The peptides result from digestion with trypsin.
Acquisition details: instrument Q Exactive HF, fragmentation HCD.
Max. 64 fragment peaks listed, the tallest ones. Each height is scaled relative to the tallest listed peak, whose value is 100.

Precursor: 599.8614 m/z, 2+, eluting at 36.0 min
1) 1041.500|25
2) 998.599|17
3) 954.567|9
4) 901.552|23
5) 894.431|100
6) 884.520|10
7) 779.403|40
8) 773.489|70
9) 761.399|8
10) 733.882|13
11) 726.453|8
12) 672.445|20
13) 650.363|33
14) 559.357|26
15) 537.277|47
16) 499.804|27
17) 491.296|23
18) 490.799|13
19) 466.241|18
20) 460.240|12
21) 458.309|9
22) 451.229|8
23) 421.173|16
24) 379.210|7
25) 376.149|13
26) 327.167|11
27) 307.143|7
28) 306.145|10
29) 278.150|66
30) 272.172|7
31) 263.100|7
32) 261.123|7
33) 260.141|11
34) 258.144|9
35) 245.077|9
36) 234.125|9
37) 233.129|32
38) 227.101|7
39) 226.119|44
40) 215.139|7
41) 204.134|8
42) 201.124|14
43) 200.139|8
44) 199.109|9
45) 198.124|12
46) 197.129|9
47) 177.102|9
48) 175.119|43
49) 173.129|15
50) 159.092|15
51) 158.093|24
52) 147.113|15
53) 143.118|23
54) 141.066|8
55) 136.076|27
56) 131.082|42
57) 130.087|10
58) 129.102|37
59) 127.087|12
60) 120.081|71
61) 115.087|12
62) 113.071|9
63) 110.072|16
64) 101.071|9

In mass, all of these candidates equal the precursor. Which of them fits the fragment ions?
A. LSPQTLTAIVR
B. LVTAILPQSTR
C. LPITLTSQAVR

The answer is A. The number of matched b and y ions is 9 for A, 1 for B and 2 for C.

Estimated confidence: 99%
Ions assigned:
175.119,y1
458.309,y4
559.357,y5
672.445,y6
773.489,y7
901.552,y8
998.599,y9
499.804,y9^2
201.124,b2
158.093,y1-NH3
884.520,y8-NH3
490.799,y9-H2O^2
491.296,y9-NH3^2
173.129,a2
327.167,int PQT
101.071,Imm-Q